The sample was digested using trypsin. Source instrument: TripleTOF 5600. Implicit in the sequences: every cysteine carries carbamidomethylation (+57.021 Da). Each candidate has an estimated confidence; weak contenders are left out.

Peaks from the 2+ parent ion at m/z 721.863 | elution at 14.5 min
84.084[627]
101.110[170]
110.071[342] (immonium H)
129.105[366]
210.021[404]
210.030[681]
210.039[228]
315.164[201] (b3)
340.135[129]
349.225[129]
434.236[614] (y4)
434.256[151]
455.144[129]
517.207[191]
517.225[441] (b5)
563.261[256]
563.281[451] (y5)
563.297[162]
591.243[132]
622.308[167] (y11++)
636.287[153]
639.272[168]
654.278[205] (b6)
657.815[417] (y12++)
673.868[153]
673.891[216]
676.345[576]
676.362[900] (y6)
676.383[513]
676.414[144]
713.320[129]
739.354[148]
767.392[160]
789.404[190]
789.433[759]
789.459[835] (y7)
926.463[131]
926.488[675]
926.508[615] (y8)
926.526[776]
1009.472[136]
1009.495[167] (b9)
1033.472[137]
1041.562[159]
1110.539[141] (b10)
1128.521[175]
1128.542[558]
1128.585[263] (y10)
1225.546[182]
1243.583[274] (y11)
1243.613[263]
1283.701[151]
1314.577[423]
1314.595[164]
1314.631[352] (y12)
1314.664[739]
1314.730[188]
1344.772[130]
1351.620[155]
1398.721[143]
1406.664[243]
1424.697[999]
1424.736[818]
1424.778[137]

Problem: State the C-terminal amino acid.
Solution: Arginine (R).

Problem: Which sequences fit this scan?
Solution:
  KADSDHLLETTGR | very strong, 99%

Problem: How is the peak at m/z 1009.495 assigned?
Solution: The m/z 1009.495 peak is b9, meaning the first 9 residues (KADSDHLLE), charge 1+.

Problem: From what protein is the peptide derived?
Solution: Ketol-acid reductoisomerase (NADP(+)) (ilvC, A0A423UYU1), residues 307 to 319.